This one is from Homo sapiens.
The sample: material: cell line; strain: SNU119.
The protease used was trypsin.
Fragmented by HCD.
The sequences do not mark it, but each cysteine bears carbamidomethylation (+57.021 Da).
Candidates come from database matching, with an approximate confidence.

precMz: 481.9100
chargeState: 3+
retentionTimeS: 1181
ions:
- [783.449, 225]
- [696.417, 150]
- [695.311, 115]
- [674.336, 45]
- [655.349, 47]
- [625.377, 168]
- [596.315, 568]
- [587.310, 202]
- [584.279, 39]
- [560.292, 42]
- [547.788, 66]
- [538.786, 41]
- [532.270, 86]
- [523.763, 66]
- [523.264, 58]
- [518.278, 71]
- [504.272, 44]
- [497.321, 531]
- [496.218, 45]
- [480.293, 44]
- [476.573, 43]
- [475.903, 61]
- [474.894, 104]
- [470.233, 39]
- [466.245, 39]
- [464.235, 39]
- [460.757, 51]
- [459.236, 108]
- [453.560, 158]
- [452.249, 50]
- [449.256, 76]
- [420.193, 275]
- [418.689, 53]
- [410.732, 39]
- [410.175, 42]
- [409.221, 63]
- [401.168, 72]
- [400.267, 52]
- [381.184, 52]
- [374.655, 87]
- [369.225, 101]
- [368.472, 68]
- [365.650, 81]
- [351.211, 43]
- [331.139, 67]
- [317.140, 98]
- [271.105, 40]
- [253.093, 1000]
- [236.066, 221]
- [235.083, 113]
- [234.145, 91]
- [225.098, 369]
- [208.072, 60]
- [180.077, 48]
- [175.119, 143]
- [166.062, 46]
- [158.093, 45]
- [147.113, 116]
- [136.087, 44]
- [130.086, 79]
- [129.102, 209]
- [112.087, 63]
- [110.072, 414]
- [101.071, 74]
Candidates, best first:
- DHPSSHSAQPPRK - 99%
PTMs: none
Elemental formula: C60H94N22O20
Monoisotopic mass: 1442.7015 Da
Mass error: +4.6 ppm
Bonds covered: 10 of 12
Taxon: Homo sapiens
Observed mass: 1442.708 Da
Ion assignments:
mz,ion
101.07,Imm-Q
110.07,Imm-H
112.09,Imm-R-NH3
129.10,y1-H2O
130.09,y1-NH3
147.11,y1
225.10,a2
235.08,b2-H2O
253.09,b2
331.14,b6^2
365.65,b7-H2O^2
374.66,b7^2
400.27,y3
401.17,b8-H2O^2
410.18,b8^2
460.76,y8^2
475.90,precursor-H2O^3
480.29,y4-NH3
496.22,int. PSSHS
497.32,y4
504.27,y9^2
538.79,y10-H2O^2
547.79,y10^2
587.31,y11-H2O^2
596.32,y11^2
625.38,y5
696.42,y6
783.45,y7